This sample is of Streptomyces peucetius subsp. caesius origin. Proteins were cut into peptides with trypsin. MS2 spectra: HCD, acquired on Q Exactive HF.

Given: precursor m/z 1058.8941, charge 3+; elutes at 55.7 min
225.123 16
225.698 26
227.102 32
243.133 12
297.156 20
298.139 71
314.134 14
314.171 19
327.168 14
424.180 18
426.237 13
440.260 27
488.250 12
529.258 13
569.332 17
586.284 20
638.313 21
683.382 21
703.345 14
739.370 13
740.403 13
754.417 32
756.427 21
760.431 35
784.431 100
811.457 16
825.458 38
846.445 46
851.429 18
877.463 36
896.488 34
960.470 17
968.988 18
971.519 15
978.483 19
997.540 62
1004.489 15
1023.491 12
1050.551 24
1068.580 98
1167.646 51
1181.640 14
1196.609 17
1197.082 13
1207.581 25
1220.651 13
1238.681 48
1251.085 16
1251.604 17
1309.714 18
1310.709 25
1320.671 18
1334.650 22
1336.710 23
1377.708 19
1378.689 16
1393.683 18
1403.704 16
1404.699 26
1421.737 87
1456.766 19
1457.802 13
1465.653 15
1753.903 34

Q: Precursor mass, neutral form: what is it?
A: 3173.660 Da, which is the difference m/z − 1.00728 multiplied by 3.

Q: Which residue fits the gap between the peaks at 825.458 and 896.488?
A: The gap amounts to 71.030; the matching residue is alanine (A) at residue mass 71.037.

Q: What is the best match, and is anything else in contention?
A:
1) ARDLINTPPNDLTPEAFAAVATAAGKEHGVK [0.99]

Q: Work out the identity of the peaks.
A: 227.102: int PE | 298.139: int PEA | 424.180: int PPND | 426.237: int INTP | 440.260: y4+ | 569.332: b5+ | 638.313: int PPNDLT | 683.382: b6+ | 754.417: y7+ | 784.431: b7+ | 825.458: y8+ | 851.429: b16-NH3++ | 877.463: y18++ | 896.488: y9+ | 960.470: b18-NH3++ | 968.988: b18++ | 997.540: y10+ | 1050.551: y11-H2O+ | 1068.580: y11+ | 1167.646: y12+ | 1220.651: y13-H2O+ | 1238.681: y13+ | 1309.714: y14+ | 1310.709: y14+ isotope | 1320.671: b12+ | 1403.704: b13-H2O+ | 1404.699: b13-NH3+ | 1421.737: b13+ | 1456.766: y15+ | 1753.903: y18+

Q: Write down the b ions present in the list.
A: b5, b6, b7, b12, b13 and b18.

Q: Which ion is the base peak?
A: The peak at m/z 784.431 is b7+: the first 7 residues (ARDLINT), charge 1+.